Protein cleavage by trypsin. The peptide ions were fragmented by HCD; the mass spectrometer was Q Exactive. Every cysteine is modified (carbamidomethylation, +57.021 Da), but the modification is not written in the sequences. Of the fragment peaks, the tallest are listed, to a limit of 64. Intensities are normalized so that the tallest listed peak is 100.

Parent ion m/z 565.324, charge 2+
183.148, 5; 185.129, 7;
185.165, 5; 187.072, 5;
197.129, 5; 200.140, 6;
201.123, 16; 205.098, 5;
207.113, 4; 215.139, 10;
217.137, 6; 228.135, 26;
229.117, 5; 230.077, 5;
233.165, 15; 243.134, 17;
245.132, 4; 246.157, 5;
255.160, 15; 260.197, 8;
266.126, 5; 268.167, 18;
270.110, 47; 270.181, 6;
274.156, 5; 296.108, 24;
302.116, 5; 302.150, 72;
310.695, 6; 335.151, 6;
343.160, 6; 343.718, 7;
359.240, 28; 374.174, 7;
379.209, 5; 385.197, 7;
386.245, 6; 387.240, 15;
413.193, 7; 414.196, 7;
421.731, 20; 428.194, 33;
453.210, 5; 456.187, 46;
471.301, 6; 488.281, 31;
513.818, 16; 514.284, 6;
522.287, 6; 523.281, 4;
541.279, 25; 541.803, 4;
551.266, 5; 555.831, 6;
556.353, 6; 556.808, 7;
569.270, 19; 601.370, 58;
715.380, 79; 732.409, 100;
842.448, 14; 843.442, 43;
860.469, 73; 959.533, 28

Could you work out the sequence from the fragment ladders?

A precursor at m/z 565.324 with charge 2+ means a neutral mass of 1128.633 Da.

Beginning at water plus a proton (19.018), read the y ions from the C-terminus:
y2 246.157: +227.139 = a gap that could be A + R, or L/I + N, or Q + V
y3 359.240: +113.083 = L/I
y4 488.281: +129.041 = E
y5 601.370: +113.089 = L/I
y6 732.409: +131.039 = M
y7 860.469: +128.060 = Q
y8 959.533: +99.064 = V
Remainder from the last y ion to MH+: 170.11 = a gap that could be A + V, or G + L/I

That gives [170.11 Da]VQMLEL[227.139 Da]; these steps do not settle the rest. Any L could be I.

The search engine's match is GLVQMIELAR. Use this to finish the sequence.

The gap of 170.11 is GL, calculated 170.106.
The gap of 227.139 is AR, calculated 227.138.
The whole peptide comes to 1128.633 Da, against 1128.633 measured.

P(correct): 0.99
Assignments: 185.129 internal LA, 200.140 internal VQ-CO, 215.139 internal IE-CO, 217.137 internal MI-CO, 228.135 internal VQ, 243.134 internal IE, 245.132 internal MI, 246.157 y2, 270.181 b3, 359.240 y3, 374.174 internal MIE, 421.731 y7-H2O^2+, 488.281 y4, 556.808 precursor-NH3^2+, 601.370 y5, 715.380 y6-NH3, 732.409 y6, 842.448 y7-H2O, 843.442 y7-NH3, 860.469 y7, 959.533 y8